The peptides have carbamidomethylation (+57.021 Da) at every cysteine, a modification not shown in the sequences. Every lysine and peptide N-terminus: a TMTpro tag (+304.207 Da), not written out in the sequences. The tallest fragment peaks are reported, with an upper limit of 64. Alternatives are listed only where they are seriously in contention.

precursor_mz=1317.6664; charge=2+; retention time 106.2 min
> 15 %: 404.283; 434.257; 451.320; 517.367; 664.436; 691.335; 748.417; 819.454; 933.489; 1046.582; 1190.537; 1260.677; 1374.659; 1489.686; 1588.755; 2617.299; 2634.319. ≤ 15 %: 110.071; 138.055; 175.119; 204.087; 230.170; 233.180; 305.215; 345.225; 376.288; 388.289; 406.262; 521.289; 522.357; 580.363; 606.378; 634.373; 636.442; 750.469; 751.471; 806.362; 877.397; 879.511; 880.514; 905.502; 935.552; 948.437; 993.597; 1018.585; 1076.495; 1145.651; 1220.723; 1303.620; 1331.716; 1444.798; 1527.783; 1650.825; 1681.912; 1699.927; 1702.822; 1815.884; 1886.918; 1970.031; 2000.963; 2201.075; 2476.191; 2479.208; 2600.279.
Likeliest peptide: ESLNANIVDAINQAADCWGIR (0.99)
Mass error: -0.4 ppm | Intensity explained: 63% | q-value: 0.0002 | Protein match: Stomatin-like protein 2, mitochondrial (Stoml2, Q4FZT0) | Neutral mass: 2633.318 Da | Order not shown by the fragments: C17-W18, G19-I20
Fragment matches:
m/z 175.12: y1
m/z 305.22: tag ion
m/z 345.23: y3
m/z 406.26: a1
m/z 434.26: b1
m/z 521.29: b2
m/z 606.38: a3
m/z 634.37: b3
m/z 691.34: y5
m/z 748.42: b4
m/z 806.36: y6
m/z 819.45: b5
m/z 877.40: y7
m/z 905.50: a6
m/z 933.49: b6
m/z 948.44: y8
m/z 1018.59: a7
m/z 1046.58: b7
m/z 1076.50: y9
m/z 1145.65: b8
m/z 1190.54: y10
m/z 1260.68: b9
m/z 1303.62: y11
m/z 1331.72: b10
m/z 1374.66: y12
m/z 1444.80: b11
m/z 1489.69: y13
m/z 1588.76: y14
m/z 1815.88: y16
m/z 1886.92: y17
m/z 2000.96: y18
m/z 2201.08: y20
m/z 2634.32: parent

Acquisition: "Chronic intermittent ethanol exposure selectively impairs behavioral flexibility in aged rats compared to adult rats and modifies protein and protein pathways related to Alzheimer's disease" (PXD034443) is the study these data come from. The sample originates from Rattus norvegicus. Sample conditions: material: hippocampus; time: young adult (8 weeks old at start); tmt mix: ethanol gavage and water gavage rats; fraction: 9. The protein sample was treated with trypsin for digestion. Source instrument: Q Exactive HF.